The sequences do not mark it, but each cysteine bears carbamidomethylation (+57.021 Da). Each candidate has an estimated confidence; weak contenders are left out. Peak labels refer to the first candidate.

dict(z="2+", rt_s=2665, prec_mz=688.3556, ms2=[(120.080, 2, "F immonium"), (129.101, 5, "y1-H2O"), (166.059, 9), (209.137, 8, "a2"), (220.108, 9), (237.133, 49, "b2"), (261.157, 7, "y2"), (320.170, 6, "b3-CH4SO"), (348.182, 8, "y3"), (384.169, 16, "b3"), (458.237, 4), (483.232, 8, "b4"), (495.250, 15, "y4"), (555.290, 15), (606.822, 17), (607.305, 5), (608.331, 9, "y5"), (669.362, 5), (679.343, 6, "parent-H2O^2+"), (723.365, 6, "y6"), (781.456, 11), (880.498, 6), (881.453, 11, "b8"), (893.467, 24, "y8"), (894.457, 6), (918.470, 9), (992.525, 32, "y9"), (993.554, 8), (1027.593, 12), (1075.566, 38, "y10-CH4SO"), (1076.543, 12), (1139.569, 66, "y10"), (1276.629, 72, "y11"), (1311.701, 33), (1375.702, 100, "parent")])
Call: VHM(+15.99)VGIDIFSNK
Confidence in the match: secure
Modified residues: oxidation on M3; Chemical formula: C61H98N16O18S; Calculated mass: 1374.6966 Da; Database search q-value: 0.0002; Source protein: Eukaryotic translation initiation factor 5A (eEF5, Q9GU68); Residues: 57-68; Protein's organism: Drosophila melanogaster; Observed mass: 1374.697 Da

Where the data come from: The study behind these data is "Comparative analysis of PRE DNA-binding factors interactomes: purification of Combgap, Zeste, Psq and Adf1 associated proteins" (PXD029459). This one is from Drosophila melanogaster. Sample details: strain: S2 cells; material: nuclear extract; extract: immunoprecipitation eluate. Enzymatic digestion was performed using trypsin. Data were collected on Orbitrap Fusion Lumos.